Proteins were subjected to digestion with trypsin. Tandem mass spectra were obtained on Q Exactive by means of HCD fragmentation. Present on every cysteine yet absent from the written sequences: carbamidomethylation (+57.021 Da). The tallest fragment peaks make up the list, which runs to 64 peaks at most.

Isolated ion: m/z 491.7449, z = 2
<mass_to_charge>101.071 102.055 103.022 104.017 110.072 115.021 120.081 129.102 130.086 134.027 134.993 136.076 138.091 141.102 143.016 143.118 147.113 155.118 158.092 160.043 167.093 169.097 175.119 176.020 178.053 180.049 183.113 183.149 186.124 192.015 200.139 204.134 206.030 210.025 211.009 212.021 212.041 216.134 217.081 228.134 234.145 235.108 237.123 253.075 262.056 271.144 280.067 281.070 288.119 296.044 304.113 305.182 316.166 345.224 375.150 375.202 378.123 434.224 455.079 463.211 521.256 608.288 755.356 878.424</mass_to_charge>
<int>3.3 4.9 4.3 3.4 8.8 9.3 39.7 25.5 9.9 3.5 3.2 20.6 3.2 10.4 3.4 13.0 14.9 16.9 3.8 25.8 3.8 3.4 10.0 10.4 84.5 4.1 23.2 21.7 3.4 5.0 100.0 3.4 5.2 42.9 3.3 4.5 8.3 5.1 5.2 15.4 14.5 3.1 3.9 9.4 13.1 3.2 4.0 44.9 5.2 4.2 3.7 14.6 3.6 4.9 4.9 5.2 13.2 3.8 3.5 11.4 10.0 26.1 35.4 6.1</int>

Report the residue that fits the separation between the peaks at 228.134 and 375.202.
Gap 147.068: phenylalanine (F), residue mass 147.068.

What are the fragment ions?
ion	m/z
immonium E	102.055
immonium F	120.081
y1-H2O	129.102
y1-NH3	130.086
y1	147.113
a2	200.139
y2-H2O	216.134
b2	228.134
y2	234.145
int(SEA)	288.119
int(SSE)	304.113
y3	305.182
int(SSEA)	375.150
b3	375.202
y4	434.224
y5	521.256
y6	608.288
y7	755.356

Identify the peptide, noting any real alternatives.
NLFSSEASK [very strong, 99%]

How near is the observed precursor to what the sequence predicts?
From the calculated m/z, 491.7456, an error of -1.5 ppm follows.

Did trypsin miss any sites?
It has none.